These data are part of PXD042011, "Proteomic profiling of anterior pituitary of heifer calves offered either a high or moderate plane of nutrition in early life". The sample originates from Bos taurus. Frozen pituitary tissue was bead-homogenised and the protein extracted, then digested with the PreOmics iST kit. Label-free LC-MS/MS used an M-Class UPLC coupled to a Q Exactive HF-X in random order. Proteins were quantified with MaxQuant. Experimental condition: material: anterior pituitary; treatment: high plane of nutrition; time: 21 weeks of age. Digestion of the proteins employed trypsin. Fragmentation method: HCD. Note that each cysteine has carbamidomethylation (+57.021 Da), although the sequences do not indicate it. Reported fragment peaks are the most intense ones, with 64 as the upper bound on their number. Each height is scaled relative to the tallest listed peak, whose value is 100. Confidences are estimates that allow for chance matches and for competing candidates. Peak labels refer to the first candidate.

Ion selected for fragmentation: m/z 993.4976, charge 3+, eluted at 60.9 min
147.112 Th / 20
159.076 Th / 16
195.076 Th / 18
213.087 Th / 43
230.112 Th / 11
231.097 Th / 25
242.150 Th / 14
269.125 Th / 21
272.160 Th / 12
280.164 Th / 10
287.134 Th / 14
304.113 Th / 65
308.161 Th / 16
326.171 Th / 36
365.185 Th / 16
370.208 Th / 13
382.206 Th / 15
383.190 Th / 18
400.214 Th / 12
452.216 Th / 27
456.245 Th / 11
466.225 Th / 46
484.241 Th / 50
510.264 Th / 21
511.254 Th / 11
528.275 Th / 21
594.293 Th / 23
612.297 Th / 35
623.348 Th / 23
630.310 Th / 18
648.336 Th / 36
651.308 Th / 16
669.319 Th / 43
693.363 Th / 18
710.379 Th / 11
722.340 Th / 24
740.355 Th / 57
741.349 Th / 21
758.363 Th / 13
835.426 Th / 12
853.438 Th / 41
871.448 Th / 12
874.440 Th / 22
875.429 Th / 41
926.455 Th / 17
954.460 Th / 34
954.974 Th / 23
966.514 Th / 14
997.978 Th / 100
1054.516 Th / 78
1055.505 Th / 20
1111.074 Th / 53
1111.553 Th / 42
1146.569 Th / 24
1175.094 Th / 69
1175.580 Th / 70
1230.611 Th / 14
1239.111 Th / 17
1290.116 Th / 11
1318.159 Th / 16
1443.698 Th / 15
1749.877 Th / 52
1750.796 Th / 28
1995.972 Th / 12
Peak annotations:
  997.978 y19++
  1054.516 y20++
  1175.094 y23++
  740.355 b8-H2O
  1111.074 y21++
  1749.877 y16
  484.241 b5-H2O
  669.319 b7-H2O
  213.087 b2-H2O
  1111.553 b12-NH3
  853.438 b9-H2O
  875.429 y16++
  326.171 b3-H2O
  648.336 y6
  612.297 b6-H2O
  954.460 y18++
  452.216 y4
  231.097 b2
  1146.569 y22++
  874.440 y8
  741.349 b8-NH3
  269.125 internal-GTQ-H2O
  147.112 y1
  630.310 b6
  383.190 b4-H2O
  1239.111 y24++
  159.076 internal-GT
  1318.159 y26++
  365.185 y3
  242.150 internal-GAL
  966.514 b10-H2O
  1230.611 y24-NH3++
  287.134 internal-GTQ
  758.363 b8
  370.208 internal-QGAL
  871.448 b9
  272.160 internal-TLG
  230.112 internal-TQ
Candidate sequences:
1. ETLGTQGALISGTPETTFSGRPEPVSSMK: confident
Formula: C127H208N34O46S
Theoretical neutral mass: 2977.4703 Da
Intensity explained: 68%
Protein: G protein regulated inducer of neurite outgrowth 1 (GPRIN1, F1N748)
Residues: 108-136
Neutral mass: 2977.471 Da
Residues the ladder does not order: E1-T2, G4-T5, G12-T13, P14-R21, P22-E23, P24-V25, S27-M28